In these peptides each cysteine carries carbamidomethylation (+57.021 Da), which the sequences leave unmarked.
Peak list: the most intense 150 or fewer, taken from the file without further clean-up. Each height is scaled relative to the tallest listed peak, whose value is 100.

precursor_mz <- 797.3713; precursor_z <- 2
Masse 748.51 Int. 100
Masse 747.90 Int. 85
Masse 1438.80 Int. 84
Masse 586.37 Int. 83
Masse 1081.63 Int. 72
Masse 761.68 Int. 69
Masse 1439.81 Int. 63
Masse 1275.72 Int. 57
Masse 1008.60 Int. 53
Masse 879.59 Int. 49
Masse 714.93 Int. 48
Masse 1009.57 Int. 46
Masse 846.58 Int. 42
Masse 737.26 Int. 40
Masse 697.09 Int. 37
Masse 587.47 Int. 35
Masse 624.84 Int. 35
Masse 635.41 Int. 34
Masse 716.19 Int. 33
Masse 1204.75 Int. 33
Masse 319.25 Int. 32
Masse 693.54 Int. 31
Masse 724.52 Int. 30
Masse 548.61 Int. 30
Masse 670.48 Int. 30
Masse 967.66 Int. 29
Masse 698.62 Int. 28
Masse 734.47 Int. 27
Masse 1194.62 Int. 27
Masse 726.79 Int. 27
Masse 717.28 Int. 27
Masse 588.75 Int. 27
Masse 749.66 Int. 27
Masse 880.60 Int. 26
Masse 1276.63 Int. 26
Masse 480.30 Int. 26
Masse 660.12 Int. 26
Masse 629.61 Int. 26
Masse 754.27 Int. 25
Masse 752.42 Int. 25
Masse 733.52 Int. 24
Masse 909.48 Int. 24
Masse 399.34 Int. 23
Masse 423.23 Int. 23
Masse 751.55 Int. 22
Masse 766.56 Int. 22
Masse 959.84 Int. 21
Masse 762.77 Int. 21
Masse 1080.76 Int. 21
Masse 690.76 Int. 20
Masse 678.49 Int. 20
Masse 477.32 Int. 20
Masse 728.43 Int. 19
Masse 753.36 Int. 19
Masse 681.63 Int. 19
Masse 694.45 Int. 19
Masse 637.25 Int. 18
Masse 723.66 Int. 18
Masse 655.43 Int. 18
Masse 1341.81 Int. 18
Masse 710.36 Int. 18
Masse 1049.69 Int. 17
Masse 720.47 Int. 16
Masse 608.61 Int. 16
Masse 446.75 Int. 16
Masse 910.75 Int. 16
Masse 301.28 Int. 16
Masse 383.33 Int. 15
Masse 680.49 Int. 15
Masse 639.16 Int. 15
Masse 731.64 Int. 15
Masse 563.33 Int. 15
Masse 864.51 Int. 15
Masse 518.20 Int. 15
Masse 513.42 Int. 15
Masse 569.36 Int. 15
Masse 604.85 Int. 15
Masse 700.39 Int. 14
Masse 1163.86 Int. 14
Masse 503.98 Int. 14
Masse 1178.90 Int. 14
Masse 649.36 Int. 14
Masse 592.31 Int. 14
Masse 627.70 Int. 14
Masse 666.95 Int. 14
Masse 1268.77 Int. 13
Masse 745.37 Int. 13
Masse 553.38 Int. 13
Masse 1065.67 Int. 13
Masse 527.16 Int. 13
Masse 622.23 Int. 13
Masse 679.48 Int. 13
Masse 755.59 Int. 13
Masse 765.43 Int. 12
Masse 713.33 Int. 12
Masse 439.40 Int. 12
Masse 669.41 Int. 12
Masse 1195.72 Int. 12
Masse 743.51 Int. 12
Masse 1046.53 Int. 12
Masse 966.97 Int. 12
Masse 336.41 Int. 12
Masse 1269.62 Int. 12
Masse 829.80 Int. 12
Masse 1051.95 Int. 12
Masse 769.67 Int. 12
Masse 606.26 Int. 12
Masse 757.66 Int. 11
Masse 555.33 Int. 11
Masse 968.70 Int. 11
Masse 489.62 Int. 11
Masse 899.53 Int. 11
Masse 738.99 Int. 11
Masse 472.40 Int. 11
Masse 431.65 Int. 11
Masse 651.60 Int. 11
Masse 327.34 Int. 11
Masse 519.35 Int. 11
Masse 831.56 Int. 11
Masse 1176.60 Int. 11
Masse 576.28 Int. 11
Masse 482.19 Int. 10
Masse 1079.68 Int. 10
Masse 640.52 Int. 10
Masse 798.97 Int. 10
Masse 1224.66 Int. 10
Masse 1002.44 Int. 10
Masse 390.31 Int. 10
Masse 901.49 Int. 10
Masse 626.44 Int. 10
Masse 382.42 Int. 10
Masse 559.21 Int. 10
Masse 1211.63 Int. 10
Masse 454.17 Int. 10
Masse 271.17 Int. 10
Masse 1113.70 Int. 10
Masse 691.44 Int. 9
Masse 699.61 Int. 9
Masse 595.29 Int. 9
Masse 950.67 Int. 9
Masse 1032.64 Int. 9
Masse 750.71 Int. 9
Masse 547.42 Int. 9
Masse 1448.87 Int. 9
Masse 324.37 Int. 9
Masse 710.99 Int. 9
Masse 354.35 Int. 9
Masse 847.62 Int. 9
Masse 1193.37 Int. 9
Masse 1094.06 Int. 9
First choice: VPEGDHIMEPVAYH
Confidence in the match: high
Modified residues: none; Chemical formula: C71H104N18O22S; Calculated mass: 1592.7293 Da; Cleavages seen: 10 of 13; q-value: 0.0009; Source protein: Protein timeless (tim, P49021)
Fragment assignments: y2-H2O 301.28, y2 319.25, b4 383.33, y3 390.31, b5-H2O 480.30, y5 586.37, y5 13C 587.47, b6 635.41, y13 2+ 747.90, b7 748.51, b7 13C 749.66, y7 846.58, y7 13C 847.62, b8 879.59, b8 13C 880.60, b9 1008.60, b11 1204.75, y10 1211.63, y11 1268.77, y11 13C 1269.62, b12 1275.72, b12 13C 1276.63, b13 1438.80, b13 13C 1439.81

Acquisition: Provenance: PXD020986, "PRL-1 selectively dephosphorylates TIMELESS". Biological source: Drosophila melanogaster. Conditions of this sample: strain: S2; material: cells, immunoprecipitated gel band. Protein digestion was performed with trypsin. Setup: LTQ Orbitrap Elite, CID. Low-resolution MS/MS; allow 0.5 m/z on fragment masses.